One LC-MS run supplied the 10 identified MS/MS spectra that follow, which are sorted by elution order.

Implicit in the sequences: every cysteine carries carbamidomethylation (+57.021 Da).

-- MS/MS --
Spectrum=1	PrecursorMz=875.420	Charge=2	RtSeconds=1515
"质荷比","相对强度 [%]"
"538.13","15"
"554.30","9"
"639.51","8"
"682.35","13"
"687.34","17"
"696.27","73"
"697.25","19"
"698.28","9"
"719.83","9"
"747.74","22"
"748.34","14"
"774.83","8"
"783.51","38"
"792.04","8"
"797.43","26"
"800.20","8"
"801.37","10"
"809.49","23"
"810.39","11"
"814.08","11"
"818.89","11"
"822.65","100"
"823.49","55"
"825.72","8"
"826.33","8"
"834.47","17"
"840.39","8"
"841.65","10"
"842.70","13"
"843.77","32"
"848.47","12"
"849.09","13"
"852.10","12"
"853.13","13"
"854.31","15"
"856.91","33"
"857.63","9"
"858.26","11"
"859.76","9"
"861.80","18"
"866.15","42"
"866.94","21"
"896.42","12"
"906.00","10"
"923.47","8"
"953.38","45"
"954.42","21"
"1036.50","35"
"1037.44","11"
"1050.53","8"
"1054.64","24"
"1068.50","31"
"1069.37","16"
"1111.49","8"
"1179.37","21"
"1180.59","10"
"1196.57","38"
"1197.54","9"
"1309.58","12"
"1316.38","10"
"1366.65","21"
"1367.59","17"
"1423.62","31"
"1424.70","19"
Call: IAAAGGLQDGSIGTDM[+15.9949]EK
Conf.: confident
Stretches of unproven order: D15-K18
Matched peaks: y4 = 538.13, b7 = 554.30, b8 = 682.35, y6 = 696.27, y6 isotope = 697.25, y16^2 = 783.51, b9 = 797.43, y7 = 809.49, y7 isotope = 810.39, y17^2 = 818.89, a10 = 826.33, p-H2O^2 = 866.15, y8 = 896.42, b11-H2O = 923.47, y9 = 953.38, y9 isotope = 954.42, b12-H2O = 1036.50, b12-H2O isotope = 1037.44, y10-H2O = 1050.53, b12 = 1054.64, y10 = 1068.50, y10 isotope = 1069.37, b13 = 1111.49, y11 = 1196.57, y11 isotope = 1197.54, y12 = 1309.58, y13 = 1366.65, y13 isotope = 1367.59, y14 = 1423.62, y14 isotope = 1424.70

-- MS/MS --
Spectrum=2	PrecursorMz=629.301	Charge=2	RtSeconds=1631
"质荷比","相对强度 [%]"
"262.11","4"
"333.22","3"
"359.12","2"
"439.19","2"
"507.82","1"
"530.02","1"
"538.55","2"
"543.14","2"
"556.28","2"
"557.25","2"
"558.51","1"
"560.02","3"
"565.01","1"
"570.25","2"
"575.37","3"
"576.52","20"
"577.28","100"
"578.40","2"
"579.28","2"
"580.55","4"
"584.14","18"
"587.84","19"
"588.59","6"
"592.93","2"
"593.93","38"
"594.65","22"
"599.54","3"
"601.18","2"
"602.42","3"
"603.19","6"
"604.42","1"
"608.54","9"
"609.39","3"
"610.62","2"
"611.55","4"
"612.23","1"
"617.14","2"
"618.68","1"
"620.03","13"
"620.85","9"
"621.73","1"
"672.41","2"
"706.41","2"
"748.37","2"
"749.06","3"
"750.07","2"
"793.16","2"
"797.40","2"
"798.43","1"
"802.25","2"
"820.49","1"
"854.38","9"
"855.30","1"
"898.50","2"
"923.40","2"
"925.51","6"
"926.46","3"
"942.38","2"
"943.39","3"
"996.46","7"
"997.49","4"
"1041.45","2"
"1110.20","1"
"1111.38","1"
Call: FNAAGNIMYEK
Conf.: fairly confident
Stretches of unproven order: F1-N2, M8-K11
Matched peaks: b2 = 262.11, b3 = 333.22, y4 = 570.25, b6 = 575.37, p-H2O^2 = 620.03, y6 = 797.40, y6 isotope = 798.43, y7 = 854.38, y7 isotope = 855.30, y8 = 925.51, y8 isotope = 926.46, y9 = 996.46, y9 isotope = 997.49

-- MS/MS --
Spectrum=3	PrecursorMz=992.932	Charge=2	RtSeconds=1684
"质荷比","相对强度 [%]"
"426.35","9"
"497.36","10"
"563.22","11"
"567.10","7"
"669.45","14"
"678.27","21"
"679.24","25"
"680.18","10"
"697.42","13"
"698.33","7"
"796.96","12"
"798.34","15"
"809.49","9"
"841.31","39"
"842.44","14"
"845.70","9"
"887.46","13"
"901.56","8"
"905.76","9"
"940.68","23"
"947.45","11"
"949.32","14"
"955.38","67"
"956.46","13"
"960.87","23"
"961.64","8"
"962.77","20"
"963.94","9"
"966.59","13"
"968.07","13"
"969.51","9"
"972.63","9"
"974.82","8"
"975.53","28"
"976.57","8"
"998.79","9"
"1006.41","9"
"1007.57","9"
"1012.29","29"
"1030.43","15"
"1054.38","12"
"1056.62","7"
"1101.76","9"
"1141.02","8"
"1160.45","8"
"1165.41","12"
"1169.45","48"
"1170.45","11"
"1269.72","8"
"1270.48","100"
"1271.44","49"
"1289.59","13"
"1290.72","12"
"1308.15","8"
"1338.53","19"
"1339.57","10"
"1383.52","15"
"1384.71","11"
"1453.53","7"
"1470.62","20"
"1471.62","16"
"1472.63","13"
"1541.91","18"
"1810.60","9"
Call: ENAEASITDVNYDECVR
Conf.: confident
Stretches of unproven order: E1-A5, E14-V16
Matched peaks: y4 = 563.22, y5 = 678.27, b7-H2O = 697.42, b8-H2O = 798.34, y6 = 841.31, y6 isotope = 842.44, y7 = 955.38, y7 isotope = 956.46, b10 = 1030.43, y8 = 1054.38, y9 = 1169.45, y9 isotope = 1170.45, y10 = 1270.48, y10 isotope = 1271.44, b12-H2O = 1289.59, b12-H2O isotope = 1290.72, y11 = 1383.52, y11 isotope = 1384.71, y12-NH3 = 1453.53, y12 = 1470.62, y12 isotope = 1471.62, b16 = 1810.60

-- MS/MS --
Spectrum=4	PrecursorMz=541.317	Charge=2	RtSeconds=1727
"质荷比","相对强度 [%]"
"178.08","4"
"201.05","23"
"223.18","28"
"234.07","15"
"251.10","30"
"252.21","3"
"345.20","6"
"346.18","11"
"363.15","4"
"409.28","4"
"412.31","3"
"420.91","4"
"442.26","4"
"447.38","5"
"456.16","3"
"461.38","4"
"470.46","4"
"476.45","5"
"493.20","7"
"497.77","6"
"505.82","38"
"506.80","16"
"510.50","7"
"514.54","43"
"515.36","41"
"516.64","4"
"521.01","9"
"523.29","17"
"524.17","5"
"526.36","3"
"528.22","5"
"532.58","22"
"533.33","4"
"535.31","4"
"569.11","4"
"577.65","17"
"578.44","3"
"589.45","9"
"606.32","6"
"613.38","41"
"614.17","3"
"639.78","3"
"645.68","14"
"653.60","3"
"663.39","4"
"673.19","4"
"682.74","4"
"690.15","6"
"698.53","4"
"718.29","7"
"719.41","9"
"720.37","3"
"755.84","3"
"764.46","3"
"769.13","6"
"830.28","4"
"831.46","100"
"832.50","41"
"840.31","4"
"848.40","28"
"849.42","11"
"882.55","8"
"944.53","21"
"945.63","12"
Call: HILELLESK
Conf.: confident
Stretches of unproven order: S8-K9
Matched peaks: a2 = 223.18, y2 = 234.07, b2 = 251.10, y3-H2O = 345.20, b3-H2O = 346.18, y3 = 363.15, b4 = 493.20, p-H2O^2 = 532.58, y5 = 589.45, b5 = 606.32, y6 = 718.29, b6 = 719.41, b6 isotope = 720.37, y7 = 831.46, y7 isotope = 832.50, b7 = 848.40, b7 isotope = 849.42, y8 = 944.53, y8 isotope = 945.63

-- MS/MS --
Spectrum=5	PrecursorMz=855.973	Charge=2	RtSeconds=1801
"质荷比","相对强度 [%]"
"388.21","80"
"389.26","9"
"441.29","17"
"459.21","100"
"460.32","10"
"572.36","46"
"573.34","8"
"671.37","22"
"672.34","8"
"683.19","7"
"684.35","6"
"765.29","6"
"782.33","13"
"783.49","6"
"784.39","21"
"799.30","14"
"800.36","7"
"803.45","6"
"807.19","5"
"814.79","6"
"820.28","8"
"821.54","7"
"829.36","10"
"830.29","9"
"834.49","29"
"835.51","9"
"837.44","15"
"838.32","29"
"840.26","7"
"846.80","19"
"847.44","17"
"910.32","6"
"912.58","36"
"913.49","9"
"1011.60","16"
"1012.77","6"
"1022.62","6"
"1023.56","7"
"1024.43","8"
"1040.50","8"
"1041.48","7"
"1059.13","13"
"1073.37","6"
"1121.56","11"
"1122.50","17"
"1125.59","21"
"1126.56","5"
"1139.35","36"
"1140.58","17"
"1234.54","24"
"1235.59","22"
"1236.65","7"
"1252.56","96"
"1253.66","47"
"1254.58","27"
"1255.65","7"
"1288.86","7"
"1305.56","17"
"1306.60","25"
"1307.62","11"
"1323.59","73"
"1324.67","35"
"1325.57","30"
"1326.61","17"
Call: GQTVAENVQLVIAPGSK
Conf.: confident
Stretches of unproven order: G1-E6, P14-K17
Matched peaks: y4 = 388.21, y4 isotope = 389.26, y5 = 459.21, y5 isotope = 460.32, y6 = 572.36, y6 isotope = 573.34, y7 = 671.37, b7-NH3 = 683.19, b8-NH3 = 782.33, b8-NH3 isotope = 783.49, y8 = 784.39, b8 = 799.30, b8 isotope = 800.36, p-H2O^2 = 846.80, b9-NH3 = 910.32, y9 = 912.58, y9 isotope = 913.49, y10 = 1011.60, y10 isotope = 1012.77, b10-H2O = 1022.62, b10-NH3 = 1023.56, b10 = 1040.50, b11-H2O = 1121.56, b11-NH3 = 1122.50, y11 = 1125.59, y11 isotope = 1126.56, b11 = 1139.35, b12-H2O = 1234.54, b12 = 1252.56, b12 isotope = 1253.66, b13-H2O = 1305.56, b13-NH3 = 1306.60, b13-NH3 isotope = 1307.62, b13 = 1323.59, b13 isotope = 1324.67

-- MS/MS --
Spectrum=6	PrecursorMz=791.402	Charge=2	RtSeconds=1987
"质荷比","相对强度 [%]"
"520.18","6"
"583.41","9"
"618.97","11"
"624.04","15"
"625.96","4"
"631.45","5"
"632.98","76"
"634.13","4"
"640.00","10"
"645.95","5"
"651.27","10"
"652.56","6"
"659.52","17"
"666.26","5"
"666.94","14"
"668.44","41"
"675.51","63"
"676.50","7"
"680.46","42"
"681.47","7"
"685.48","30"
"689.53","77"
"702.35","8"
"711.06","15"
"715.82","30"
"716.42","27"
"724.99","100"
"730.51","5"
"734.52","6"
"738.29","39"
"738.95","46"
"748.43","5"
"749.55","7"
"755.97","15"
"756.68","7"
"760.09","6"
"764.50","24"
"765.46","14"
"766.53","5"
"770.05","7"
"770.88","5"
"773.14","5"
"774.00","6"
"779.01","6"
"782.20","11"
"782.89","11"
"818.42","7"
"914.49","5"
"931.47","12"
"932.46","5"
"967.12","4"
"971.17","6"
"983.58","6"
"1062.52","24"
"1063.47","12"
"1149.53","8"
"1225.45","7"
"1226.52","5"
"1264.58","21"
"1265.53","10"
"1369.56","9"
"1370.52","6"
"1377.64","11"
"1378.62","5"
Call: VIGSPHLNLMSDIAD
Conf.: confident
Stretches of unproven order: V1-I2, G3-S4, P5-N8
Matched peaks: y5 = 520.18, b12^2 = 632.98, y6 = 651.27, y13^2 = 685.48, b13^2 = 689.53, b14^2 = 724.99, y7 = 764.50, y7 isotope = 765.46, p-H2O^2 = 782.20, b8 = 818.42, b9-NH3 = 914.49, b9 = 931.47, b9 isotope = 932.46, b10 = 1062.52, b10 isotope = 1063.47, b11 = 1149.53, y11 = 1225.45, y11 isotope = 1226.52, b12 = 1264.58, b12 isotope = 1265.53, y13 = 1369.56, y13 isotope = 1370.52, b13 = 1377.64, b13 isotope = 1378.62

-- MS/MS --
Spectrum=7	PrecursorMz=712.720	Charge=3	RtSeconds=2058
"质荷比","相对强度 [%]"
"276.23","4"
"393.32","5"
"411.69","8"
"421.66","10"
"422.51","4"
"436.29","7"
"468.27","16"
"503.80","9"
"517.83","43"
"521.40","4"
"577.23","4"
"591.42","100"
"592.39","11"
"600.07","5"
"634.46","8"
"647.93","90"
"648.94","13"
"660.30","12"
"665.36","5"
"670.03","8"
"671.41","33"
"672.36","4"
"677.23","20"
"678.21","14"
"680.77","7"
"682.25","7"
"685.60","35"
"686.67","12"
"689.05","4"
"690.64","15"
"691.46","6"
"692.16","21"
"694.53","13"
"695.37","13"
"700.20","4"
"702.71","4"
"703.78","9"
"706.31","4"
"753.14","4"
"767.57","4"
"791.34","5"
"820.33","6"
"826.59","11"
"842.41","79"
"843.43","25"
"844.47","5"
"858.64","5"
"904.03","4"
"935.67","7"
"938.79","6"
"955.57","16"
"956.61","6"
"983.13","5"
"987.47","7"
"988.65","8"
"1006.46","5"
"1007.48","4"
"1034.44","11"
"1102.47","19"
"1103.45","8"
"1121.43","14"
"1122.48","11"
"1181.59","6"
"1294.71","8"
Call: HGARVEGDLVFIPEELLNK
Conf.: fairly confident
Stretches of unproven order: H1-V5, E6-D8, P13-K19
Matched peaks: b8^2 = 411.69, y7^2 = 421.66, b9^2 = 468.27, b10^2 = 517.83, b5 = 521.40, b11^2 = 591.42, b12^2 = 647.93, y7 = 842.41, y7 isotope = 843.43, y8 = 955.57, y8 isotope = 956.61, b10 = 1034.44, y9 = 1102.47, y9 isotope = 1103.45, b11 = 1181.59, b12 = 1294.71

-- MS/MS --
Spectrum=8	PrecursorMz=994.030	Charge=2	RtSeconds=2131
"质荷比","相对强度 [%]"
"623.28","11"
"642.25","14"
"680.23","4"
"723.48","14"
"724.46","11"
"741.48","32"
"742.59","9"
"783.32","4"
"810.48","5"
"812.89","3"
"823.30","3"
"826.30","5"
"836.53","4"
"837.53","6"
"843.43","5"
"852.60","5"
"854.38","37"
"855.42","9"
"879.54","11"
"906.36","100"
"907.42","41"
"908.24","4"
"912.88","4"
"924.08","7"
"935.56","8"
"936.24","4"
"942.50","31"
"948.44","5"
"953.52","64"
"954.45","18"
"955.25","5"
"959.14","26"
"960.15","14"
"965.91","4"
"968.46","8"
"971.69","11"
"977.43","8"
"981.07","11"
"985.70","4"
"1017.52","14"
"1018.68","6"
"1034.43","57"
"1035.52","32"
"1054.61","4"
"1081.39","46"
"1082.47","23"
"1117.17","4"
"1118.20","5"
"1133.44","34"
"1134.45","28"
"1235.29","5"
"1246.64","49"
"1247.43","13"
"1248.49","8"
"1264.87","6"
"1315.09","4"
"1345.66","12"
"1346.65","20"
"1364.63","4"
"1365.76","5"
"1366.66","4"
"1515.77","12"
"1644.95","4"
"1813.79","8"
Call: TQIEGLVIVQPSVFGDER
Conf.: confident
Stretches of unproven order: T1-Q2, G5-L6, P11-V13, F14-R18
Matched peaks: y5 = 623.28, b6 = 642.25, b7-H2O = 723.48, b7 = 741.48, b7 isotope = 742.59, b8-H2O = 836.53, b8-NH3 = 837.53, b8 = 854.38, b8 isotope = 855.42, y16^2 = 879.54, y8 = 906.36, y8 isotope = 907.42, b9-H2O = 935.56, b9 = 953.52, b9 isotope = 954.45, y9 = 1034.43, y9 isotope = 1035.52, y10 = 1133.44, y10 isotope = 1134.45, y11 = 1246.64, y12 = 1345.66, b13-H2O = 1346.65, b13 = 1364.63, y14 = 1515.77, y15 = 1644.95

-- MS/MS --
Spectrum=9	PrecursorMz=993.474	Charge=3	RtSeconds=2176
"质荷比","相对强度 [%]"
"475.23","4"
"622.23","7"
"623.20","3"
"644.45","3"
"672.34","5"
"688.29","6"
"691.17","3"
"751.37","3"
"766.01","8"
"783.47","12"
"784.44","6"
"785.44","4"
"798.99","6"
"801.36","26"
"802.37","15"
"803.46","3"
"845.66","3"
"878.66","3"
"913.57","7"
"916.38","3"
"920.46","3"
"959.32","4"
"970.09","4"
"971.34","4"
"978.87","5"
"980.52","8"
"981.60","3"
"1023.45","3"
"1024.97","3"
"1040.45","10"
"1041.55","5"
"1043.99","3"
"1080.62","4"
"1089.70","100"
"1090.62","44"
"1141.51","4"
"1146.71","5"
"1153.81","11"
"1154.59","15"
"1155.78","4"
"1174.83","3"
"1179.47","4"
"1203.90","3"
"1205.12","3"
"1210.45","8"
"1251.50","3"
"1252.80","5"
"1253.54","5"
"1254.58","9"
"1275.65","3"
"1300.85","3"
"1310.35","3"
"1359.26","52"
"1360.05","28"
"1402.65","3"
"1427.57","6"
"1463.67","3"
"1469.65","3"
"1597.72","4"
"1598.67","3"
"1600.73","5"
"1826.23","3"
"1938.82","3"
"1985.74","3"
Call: ITSQELEPGDAIQSENLLCEEFNVSR
Conf.: confident
Stretches of unproven order: I1-E5, P8-A11, E15-L17, C19-E20, N23-V24
Matched peaks: y4 = 475.23, y5 = 622.23, y5 isotope = 623.20, b6 = 672.34, y6 = 751.37, b7-H2O = 783.47, y13^2 = 798.99, b7 = 801.36, b7 isotope = 802.37, b17^2 = 913.57, b18^2 = 970.09, y8-NH3 = 1023.45, y8 = 1040.45, y8 isotope = 1041.55, y19^2 = 1089.70, b11 = 1141.51, y20^2 = 1153.81, y21^2 = 1210.45, b12 = 1254.58, b24^2 = 1359.26, b25^2 = 1402.65, b14 = 1469.65, b18 = 1938.82

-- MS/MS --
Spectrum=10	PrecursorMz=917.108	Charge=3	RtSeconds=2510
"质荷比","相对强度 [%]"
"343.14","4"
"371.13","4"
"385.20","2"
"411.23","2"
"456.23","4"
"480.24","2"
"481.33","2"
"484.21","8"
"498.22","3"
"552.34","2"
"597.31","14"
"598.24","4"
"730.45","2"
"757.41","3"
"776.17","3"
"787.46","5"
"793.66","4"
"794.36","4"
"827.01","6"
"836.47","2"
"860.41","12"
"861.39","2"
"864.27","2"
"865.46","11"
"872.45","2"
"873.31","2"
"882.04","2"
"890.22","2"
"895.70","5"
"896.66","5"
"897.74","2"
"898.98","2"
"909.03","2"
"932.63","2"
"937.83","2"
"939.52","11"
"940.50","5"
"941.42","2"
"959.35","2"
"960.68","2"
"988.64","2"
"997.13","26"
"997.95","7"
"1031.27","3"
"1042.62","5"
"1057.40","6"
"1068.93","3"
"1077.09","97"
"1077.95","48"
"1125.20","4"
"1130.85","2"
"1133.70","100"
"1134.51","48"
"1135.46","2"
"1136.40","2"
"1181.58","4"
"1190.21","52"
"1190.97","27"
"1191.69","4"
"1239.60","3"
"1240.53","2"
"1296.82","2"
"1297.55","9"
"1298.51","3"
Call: GVDVLLCDSAFLDDVDSAIHLSMEK
Conf.: fairly confident
Stretches of unproven order: G1-V2, F11-L12, D13-K25
Matched peaks: b4 = 371.13, b5 = 484.21, b6 = 597.31, b6 isotope = 598.24, y13^2 = 730.45, b7 = 757.41, y15^2 = 860.41, y23^3 = 865.46, b8 = 872.45, y17^2 = 939.52, b9 = 959.35, y18^2 = 997.13, y19^2 = 1077.09, y20^2 = 1133.70, y21^2 = 1190.21, y22^2 = 1239.60, y23^2 = 1297.55

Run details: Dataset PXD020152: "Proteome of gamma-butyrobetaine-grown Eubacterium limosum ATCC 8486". Biological source: Eubacterium limosum. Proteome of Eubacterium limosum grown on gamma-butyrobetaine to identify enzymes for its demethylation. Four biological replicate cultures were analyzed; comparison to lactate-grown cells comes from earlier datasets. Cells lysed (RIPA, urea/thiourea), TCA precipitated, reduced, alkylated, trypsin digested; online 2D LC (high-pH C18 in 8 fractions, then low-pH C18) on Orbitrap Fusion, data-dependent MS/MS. Conditions of this sample: strain: ATCC 8486; genome: CP019962.1; material: cells; treatment: gamma-butyrobetaine as growth substrate; dose: 50 mM; medium: defined anaerobic low salt medium. Proteins were cut into peptides with trypsin. Spectra were acquired on Orbitrap Fusion. Fragment m/z values are accurate only to about 0.5.